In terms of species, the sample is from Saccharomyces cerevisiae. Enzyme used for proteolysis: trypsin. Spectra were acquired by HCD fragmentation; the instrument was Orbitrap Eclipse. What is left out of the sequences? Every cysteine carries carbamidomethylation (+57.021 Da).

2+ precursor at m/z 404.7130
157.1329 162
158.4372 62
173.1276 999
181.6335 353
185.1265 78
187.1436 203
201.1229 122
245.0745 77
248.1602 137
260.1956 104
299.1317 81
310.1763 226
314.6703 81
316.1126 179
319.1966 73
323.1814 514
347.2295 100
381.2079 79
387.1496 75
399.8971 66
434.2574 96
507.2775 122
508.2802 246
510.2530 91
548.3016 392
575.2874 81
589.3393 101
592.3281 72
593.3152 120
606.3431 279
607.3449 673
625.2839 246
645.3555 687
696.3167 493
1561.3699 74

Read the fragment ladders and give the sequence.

Neutral precursor mass: 807.411 Da, from m/z 404.7130 at charge 2+.

y fragments, read from the C-terminus, starting with one water and one proton (19.018):
y2 260.1956: +241.1778 = a gap that fits K + L/I (order open)
y3 347.2295: +87.0339 = S
y4 434.2574: +87.0279 = S
y5 548.3016: +114.0442 = N
y6 645.3555: +97.0539 = P
Final y -> MH+: 163.06 = Y

Result: YPNSS(241.1778 Da), incomplete where a mass is shown.

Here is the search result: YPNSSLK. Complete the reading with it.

LK weighs 241.179, for the gap of 241.1778.
Peptide mass: 807.413 Da (calculated).

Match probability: 99%
Annotated peaks:
| m/z | ion |
|---|---|
| 260.20 | y2 |
| 299.13 | int. PNS |
| 314.67 | y6-NH3++ |
| 323.18 | y6++ |
| 347.23 | y3 |
| 434.26 | y4 |
| 548.30 | y5 |
| 645.36 | y6 |